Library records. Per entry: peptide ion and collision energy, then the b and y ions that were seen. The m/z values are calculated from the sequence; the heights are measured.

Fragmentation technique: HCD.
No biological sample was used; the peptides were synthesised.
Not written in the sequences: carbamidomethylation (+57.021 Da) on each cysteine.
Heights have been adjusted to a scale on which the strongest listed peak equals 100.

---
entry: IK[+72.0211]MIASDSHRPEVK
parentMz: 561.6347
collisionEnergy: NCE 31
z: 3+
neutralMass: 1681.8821
data:
- [147.113, 31, "y1"]
- [223.128, 1, "b3^2"]
- [246.181, 28, "y2"]
- [314.207, 57, "b2"]
- [314.692, 1, "y5^2"]
- [358.704, 1, "b6^2"]
- [375.224, 1, "y3"]
- [383.222, 2, "y6^2"]
- [426.738, 18, "y7^2"]
- [445.248, 19, "b3"]
- [472.277, 13, "y4"]
- [484.251, 3, "y8^2"]
- [527.767, 11, "y9^2"]
- [528.263, 7, "b9^2"]
- [558.332, 2, "b4"]
- [563.286, 34, "y10^2"]
- [606.314, 1, "b10^2"]
- [619.828, 37, "y11^2"]
- [628.378, 7, "y5"]
- [685.348, 100, "y12^2"]
- [719.361, 6, "b12^2"]
- [765.437, 5, "y6"]
- [768.896, 1, "b13^2"]
- [785.406, 41, "y13^2"]
- [831.428, 1, "b7"]
- [852.469, 8, "y7"]
- [967.496, 4, "y8"]
- [1054.528, 10, "y9"]
- [1055.519, 5, "b9"]
- [1125.565, 19, "y10"]
- [1211.620, 1, "b10"]
- [1238.649, 2, "y11"]
- [1369.689, 1, "y12"]

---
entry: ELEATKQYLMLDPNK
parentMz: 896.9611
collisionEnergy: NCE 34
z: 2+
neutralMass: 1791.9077
data:
- [147.113, 1, "y1"]
- [243.134, 1, "b2"]
- [261.156, 1, "y2"]
- [358.208, 1, "y3"]
- [443.214, 1, "b4"]
- [473.235, 85, "y4"]
- [544.261, 1, "b5"]
- [561.287, 1, "y9^2"]
- [586.320, 28, "y5"]
- [717.360, 6, "y6"]
- [718.361, 2, "b12^2"]
- [1076.562, 77, "b9"]
- [1207.603, 100, "b10"]
- [1320.687, 73, "b11"]

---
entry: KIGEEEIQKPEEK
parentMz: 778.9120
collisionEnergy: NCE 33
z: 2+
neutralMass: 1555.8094
data:
- [147.113, 17, "y1"]
- [242.186, 9, "b2"]
- [276.155, 29, "y2"]
- [405.198, 7, "y3"]
- [502.251, 100, "y4"]
- [630.346, 40, "y5"]
- [658.322, 24, "y11^2"]
- [686.336, 7, "b6"]
- [705.859, 7, "b12^2"]
- [714.864, 22, "y12^2"]
- [758.404, 13, "y6"]
- [799.420, 16, "b7"]
- [871.488, 13, "y7"]
- [927.478, 29, "b8"]
- [1000.531, 13, "y8"]
- [1055.573, 45, "b9"]
- [1129.573, 14, "y9"]
- [1281.668, 9, "b11"]
- [1315.638, 80, "y11"]
- [1428.722, 19, "y12"]

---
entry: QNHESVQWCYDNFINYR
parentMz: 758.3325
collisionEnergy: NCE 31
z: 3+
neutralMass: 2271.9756
data:
- [175.119, 44, "y1"]
- [243.109, 3, "b2"]
- [298.625, 4, "b5^2"]
- [338.182, 26, "y2"]
- [348.159, 9, "b6^2"]
- [380.168, 10, "b3"]
- [412.188, 19, "b7^2"]
- [413.714, 1, "y6^2"]
- [452.225, 71, "y3"]
- [505.228, 18, "b8^2"]
- [509.210, 16, "b4"]
- [552.759, 1, "y8^2"]
- [565.309, 72, "y4"]
- [585.243, 1, "b9^2"]
- [596.242, 15, "b5"]
- [632.774, 4, "y9^2"]
- [695.311, 46, "b6"]
- [712.378, 52, "y5"]
- [724.288, 3, "b11^2"]
- [725.814, 1, "y10^2"]
- [823.369, 67, "b7"]
- [826.421, 73, "y6"]
- [882.894, 2, "y13^2"]
- [911.386, 1, "b14^2"]
- [941.448, 96, "y7"]
- [1009.449, 22, "b8"]
- [1104.511, 100, "y8"]
- [1169.479, 8, "b9"]
- [1264.542, 45, "y9"]
- [1332.543, 2, "b10"]
- [1450.621, 14, "y10"]

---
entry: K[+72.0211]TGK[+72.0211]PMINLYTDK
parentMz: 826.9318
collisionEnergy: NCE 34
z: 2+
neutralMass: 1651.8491
data:
- [147.113, 5, "y1"]
- [262.140, 5, "y2"]
- [302.171, 25, "b2"]
- [359.193, 18, "b3"]
- [363.187, 10, "y3"]
- [377.193, 1, "y6^2"]
- [450.747, 1, "b7^2"]
- [526.251, 13, "y4"]
- [547.781, 4, "y9^2"]
- [559.309, 12, "b4"]
- [639.335, 8, "y5"]
- [647.839, 1, "y10^2"]
- [656.361, 1, "b5"]
- [753.378, 16, "y6"]
- [787.402, 1, "b6"]
- [866.462, 8, "y7"]
- [900.486, 3, "b7"]
- [997.502, 5, "y8"]
- [1014.529, 1, "b8"]
- [1094.555, 100, "y9"]
- [1294.671, 3, "y10"]
- [1351.693, 19, "y11"]
- [1452.740, 7, "y12"]

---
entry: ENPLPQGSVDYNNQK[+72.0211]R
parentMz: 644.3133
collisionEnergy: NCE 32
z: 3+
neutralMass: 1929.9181
data:
- [175.119, 100, "y1"]
- [244.093, 57, "b2"]
- [341.146, 18, "b3"]
- [375.235, 18, "y2"]
- [447.725, 5, "y6^2"]
- [454.230, 7, "b4"]
- [503.294, 35, "y3"]
- [551.282, 4, "b5"]
- [554.773, 2, "y8^2"]
- [598.289, 17, "y9^2"]
- [617.337, 65, "y4"]
- [626.799, 7, "y10^2"]
- [690.829, 15, "y11^2"]
- [731.379, 31, "y5"]
- [739.355, 31, "y12^2"]
- [795.897, 3, "y13^2"]
- [894.443, 41, "y6"]
- [901.445, 4, "y15^2"]
- [1009.470, 48, "y7"]
- [1108.538, 4, "y8"]
- [1195.570, 4, "y9"]
- [1200.553, 2, "b11"]
- [1252.592, 3, "y10"]
- [1314.596, 3, "b12"]

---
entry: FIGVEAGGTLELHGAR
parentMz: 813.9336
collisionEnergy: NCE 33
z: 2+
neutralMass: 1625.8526
data:
- [175.119, 30, "y1"]
- [261.160, 36, "b2"]
- [303.178, 15, "y3"]
- [318.181, 57, "b3"]
- [417.250, 7, "b4"]
- [440.236, 12, "y4"]
- [505.773, 4, "y10^2"]
- [541.291, 5, "y11^2"]
- [553.320, 17, "y5"]
- [605.812, 5, "y12^2"]
- [682.363, 15, "y6"]
- [683.857, 7, "y14^2"]
- [795.447, 11, "y7"]
- [832.420, 6, "b9"]
- [896.495, 8, "y8"]
- [953.516, 19, "y9"]
- [1010.538, 91, "y10"]
- [1081.575, 80, "y11"]
- [1210.617, 100, "y12"]
- [1309.686, 11, "y13"]
- [1366.707, 64, "y14"]

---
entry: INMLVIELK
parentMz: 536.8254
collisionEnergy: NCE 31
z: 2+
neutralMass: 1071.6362
data:
- [147.113, 71, "y1"]
- [228.134, 65, "b2"]
- [260.197, 90, "y2"]
- [301.200, 11, "y5^2"]
- [359.175, 15, "b3"]
- [389.239, 10, "y3"]
- [423.262, 2, "y7^2"]
- [502.324, 22, "y4"]
- [571.327, 5, "b5"]
- [601.392, 100, "y5"]
- [714.476, 26, "y6"]
- [813.454, 1, "b7"]
- [845.516, 44, "y7"]
- [926.538, 15, "b8"]
- [959.559, 33, "y8"]

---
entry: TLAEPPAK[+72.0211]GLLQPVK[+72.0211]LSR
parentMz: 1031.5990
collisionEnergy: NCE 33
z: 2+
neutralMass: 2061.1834
data:
- [175.119, 7, "y1"]
- [215.139, 15, "b2"]
- [262.151, 3, "y2"]
- [286.176, 11, "b3"]
- [375.235, 4, "y3"]
- [512.271, 1, "b5"]
- [575.351, 3, "y4"]
- [771.472, 33, "y6"]
- [775.967, 7, "y13^2"]
- [824.493, 100, "y14^2"]
- [880.477, 3, "b8"]
- [899.531, 13, "y7"]
- [1012.615, 10, "y8"]
- [1125.699, 5, "y9"]
- [1182.720, 30, "y10"]
- [1382.837, 9, "y11"]
- [1453.874, 4, "y12"]
- [1550.927, 14, "y13"]
- [1647.979, 27, "y14"]

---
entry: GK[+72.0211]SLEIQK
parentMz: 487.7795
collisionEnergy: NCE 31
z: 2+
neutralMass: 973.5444
data:
- [147.113, 54, "y1"]
- [258.145, 63, "b2"]
- [259.153, 6, "y4^2"]
- [275.171, 23, "y2"]
- [345.177, 15, "b3"]
- [388.255, 18, "y3"]
- [458.261, 9, "b4"]
- [459.269, 7, "y7^2"]
- [517.298, 7, "y4"]
- [587.304, 2, "b5"]
- [630.382, 14, "y5"]
- [700.388, 6, "b6"]
- [717.414, 100, "y6"]

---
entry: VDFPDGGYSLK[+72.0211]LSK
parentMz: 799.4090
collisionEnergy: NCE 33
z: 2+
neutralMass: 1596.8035
data:
- [147.113, 14, "y1"]
- [215.103, 45, "b2"]
- [234.145, 25, "y2"]
- [347.229, 21, "y3"]
- [362.171, 5, "b3"]
- [547.345, 29, "y4"]
- [618.827, 100, "y11^2"]
- [660.429, 14, "y5"]
- [692.361, 20, "y12^2"]
- [747.461, 32, "y6"]
- [910.524, 17, "y7"]
- [967.546, 15, "y8"]
- [1024.567, 66, "y9"]
- [1139.594, 71, "y10"]
- [1236.647, 90, "y11"]
- [1383.715, 4, "y12"]
- [1498.742, 3, "y13"]

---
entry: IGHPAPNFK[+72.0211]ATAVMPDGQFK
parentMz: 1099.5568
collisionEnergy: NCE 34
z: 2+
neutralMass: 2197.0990
data:
- [147.113, 14, "y1"]
- [171.113, 2, "b2"]
- [294.181, 34, "y2"]
- [308.172, 100, "b3"]
- [405.224, 16, "b4"]
- [422.240, 5, "y3"]
- [476.262, 39, "b5"]
- [479.261, 54, "y4"]
- [553.293, 2, "b10^2"]
- [573.314, 2, "b6"]
- [594.288, 7, "y5"]
- [603.817, 2, "b11^2"]
- [687.357, 5, "b7"]
- [691.341, 100, "y6"]
- [822.381, 50, "y7"]
- [834.426, 8, "b8"]
- [861.930, 5, "y15^2"]
- [921.450, 16, "y8"]
- [992.487, 15, "y9"]
- [1014.504, 3, "y18^2"]
- [1034.542, 8, "b9"]
- [1093.535, 20, "y10"]
- [1105.579, 10, "b10"]
- [1164.572, 24, "y11"]
- [1206.627, 8, "b11"]
- [1277.664, 12, "b12"]
- [1364.688, 11, "y12"]
- [1376.732, 18, "b13"]
- [1507.773, 21, "b14"]
- [1511.756, 2, "y13"]
- [1722.852, 12, "y15"]
- [1793.889, 4, "y16"]
- [1890.942, 7, "y17"]

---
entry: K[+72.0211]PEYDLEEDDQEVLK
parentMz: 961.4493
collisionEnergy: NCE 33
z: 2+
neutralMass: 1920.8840
data:
- [147.113, 40, "y1"]
- [260.197, 42, "y2"]
- [298.176, 71, "b2"]
- [359.265, 16, "y3"]
- [427.219, 100, "b3"]
- [590.282, 20, "b4"]
- [616.366, 32, "y5"]
- [705.309, 39, "b5"]
- [731.393, 27, "y6"]
- [818.393, 26, "b6"]
- [846.420, 23, "y7"]
- [861.391, 35, "y14^2"]
- [947.436, 28, "b7"]
- [975.463, 39, "y8"]
- [1076.478, 21, "b8"]
- [1104.505, 57, "y9"]
- [1191.505, 21, "b9"]
- [1217.590, 43, "y10"]
- [1306.532, 16, "b10"]
- [1332.617, 55, "y11"]
- [1495.680, 58, "y12"]
- [1563.633, 21, "b12"]
- [1624.722, 28, "y13"]
- [1721.775, 20, "y14"]